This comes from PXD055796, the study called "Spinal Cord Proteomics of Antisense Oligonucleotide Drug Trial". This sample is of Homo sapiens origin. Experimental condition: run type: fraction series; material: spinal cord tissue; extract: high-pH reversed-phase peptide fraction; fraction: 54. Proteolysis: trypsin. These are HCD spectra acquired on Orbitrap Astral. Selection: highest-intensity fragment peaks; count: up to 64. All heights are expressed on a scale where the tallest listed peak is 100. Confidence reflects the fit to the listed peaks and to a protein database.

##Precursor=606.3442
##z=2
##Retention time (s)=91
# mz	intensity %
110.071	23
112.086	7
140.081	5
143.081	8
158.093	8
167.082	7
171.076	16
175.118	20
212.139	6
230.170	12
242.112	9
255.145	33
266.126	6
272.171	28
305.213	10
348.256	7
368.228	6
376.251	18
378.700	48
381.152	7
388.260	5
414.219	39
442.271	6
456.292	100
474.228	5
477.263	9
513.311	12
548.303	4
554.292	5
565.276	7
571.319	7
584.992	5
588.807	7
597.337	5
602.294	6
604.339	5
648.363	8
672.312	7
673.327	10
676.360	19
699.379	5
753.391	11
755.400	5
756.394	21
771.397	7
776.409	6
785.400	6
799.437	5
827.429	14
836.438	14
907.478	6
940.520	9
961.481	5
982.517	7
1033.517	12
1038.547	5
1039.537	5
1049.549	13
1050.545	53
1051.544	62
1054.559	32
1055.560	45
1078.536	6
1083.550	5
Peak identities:
y1+ +R 175.118
y2+ +P 272.171
y4+ +AL 456.292
y5+ +D 571.319
y6+ +Q 699.379
y7+ +H 836.438
b1+ +(tmtpro)-A 376.251
b2+ +H 513.311
b4+ +QD 756.394
b4++ 378.700
b5+ +A 827.429
b5++ 414.219
b6+ +L 940.520
y1-NH3+ 158.093
y2-NH3+ 255.145
y3-NH3+ 368.228
y5-NH3+ 554.292
a1+ 348.256
a5+ 799.437
parent-H2O++ 597.337
int(HQ) 266.126
int(HQD) 381.152
H immonium 110.071
R-NH3 immonium 112.086
cleaved tag 305.213
Likeliest peptide: (tmtpro)-AHQDALPR, 99%
Precursor error: -0.4 ppm
Matched intensity: 50%
Neutral mass: 1210.674 Da